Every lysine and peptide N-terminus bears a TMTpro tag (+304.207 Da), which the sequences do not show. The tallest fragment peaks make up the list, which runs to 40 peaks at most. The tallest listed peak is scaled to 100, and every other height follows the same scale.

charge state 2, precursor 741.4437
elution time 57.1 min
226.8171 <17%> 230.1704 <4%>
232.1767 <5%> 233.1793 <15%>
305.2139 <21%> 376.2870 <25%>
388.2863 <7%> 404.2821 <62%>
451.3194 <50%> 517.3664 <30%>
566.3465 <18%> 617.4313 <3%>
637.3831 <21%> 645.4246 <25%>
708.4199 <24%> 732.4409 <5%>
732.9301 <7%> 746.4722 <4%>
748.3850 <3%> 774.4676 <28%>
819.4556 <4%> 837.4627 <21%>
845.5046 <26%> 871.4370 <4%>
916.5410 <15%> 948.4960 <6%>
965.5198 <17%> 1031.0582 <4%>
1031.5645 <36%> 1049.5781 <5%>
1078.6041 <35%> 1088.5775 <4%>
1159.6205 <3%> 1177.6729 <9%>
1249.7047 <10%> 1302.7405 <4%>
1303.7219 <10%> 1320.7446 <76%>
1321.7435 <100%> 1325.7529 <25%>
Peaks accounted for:
451.3194 y1 +K
566.3465 y2 +D
637.3831 y3 +A
708.4199 y4 +A
837.4627 y5 +E
965.5198 y6 +Q
1078.6041 y7 +L
404.2821 b1 +V
517.3664 b2 +L
645.4246 b3 +Q
774.4676 b4 +E
845.5046 b5 +A
916.5410 b6 +A
1031.5645 b7 +D
819.4556 y5-H2O
948.4960 y6-NH3
376.2870 a1
617.4313 a3
746.4722 a4
732.4409 prec-H2O 2+
732.9301 prec-NH3 2+
305.2139 intact tag
Top candidate: VLQEAADK
Confidence: 0.99
Mods: only the fixed ones
Precursor error: -1.2 ppm
Precursor neutral mass: 1480.873 Da

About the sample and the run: The peptides come from proteins digested with trypsin. For these measurements the instrument was Orbitrap Fusion Lumos.